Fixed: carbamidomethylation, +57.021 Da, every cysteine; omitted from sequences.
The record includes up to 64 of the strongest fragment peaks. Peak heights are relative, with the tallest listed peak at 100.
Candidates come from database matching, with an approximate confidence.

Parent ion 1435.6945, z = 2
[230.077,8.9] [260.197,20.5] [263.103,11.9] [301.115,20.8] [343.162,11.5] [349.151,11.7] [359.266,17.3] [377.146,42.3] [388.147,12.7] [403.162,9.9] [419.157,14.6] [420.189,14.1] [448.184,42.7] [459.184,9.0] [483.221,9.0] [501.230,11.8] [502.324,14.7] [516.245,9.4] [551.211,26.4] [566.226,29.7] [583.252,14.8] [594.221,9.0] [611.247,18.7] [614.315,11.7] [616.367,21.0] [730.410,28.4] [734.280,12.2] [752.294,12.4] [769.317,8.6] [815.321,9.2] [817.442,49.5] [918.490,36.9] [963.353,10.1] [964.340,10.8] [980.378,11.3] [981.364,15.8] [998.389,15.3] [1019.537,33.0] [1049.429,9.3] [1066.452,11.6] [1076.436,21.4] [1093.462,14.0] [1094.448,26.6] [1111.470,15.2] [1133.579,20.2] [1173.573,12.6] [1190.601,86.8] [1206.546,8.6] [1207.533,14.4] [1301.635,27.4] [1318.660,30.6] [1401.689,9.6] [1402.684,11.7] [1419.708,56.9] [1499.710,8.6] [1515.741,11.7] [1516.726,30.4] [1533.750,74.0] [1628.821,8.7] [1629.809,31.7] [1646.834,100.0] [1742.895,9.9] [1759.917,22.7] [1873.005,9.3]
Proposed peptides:
1. FDNAYGTNDLILNTQGNTTSNNE[Methyl]VLK - 90%
Mods: methylation on E23
Calculated mass: 2869.3730 Da
Precursor error: +0.5 ppm
Bonds covered: 21 of 25
Protein: Hypothetical lipoprotein (Fjoh_5006, A5F9W8)
Position in protein: 39-64
Taxon: Flavobacterium johnsoniae
Measured neutral mass: 2869.374 Da
Stretches of unproven order: F1-D2, G6-T7, N8-D9, L25-K26
Assigned peaks: 1646.834 y(15), 1190.601 y(11), 1533.750 y(14), 1419.708 y(13), 817.442 y(7), 448.184 b(4), 377.146 b(3), 918.490 y(8), 1019.537 y(9), 1629.809 y(15)-NH3, 1318.660 y(12), 1516.726 y(14)-NH3, 730.410 y(6), 1301.635 y(12)-NH3, 1094.448 b(10)-NH3, 1759.917 y(16), 616.367 y(5), 301.115 int DNA, 260.197 y(2), 1133.579 y(10), 611.247 b(5), 359.266 y(3), 981.364 b(9)-NH3, 998.389 b(9), 1111.470 b(10), 583.252 a(5), 502.324 y(4), 1207.533 b(11)-NH3, 420.189 a(4), 1093.462 b(10)-H2O, 388.147 int GTND, 1173.573 y(11)-NH3, 752.294 b(7)-NH3, 263.103 b(2), 349.151 a(3), 1402.684 y(13)-NH3, 1515.741 y(14)-H2O, 343.162 int NDL, 980.378 b(9)-H2O, 1742.895 y(16)-NH3, 1401.689 y(13)-H2O, 1873.005 y(17), 594.221 b(5)-NH3, 459.184 int SNNE[Methyl], 230.077 int DN, 1628.821 y(15)-H2O, 1206.546 b(11)-H2O, 769.317 b(7)

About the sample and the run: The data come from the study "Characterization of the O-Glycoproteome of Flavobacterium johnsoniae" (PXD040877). Source species: Flavobacterium johnsoniae UW101. The proteins were cleaved with trypsin. Acquisition instrument: Orbitrap Fusion Lumos.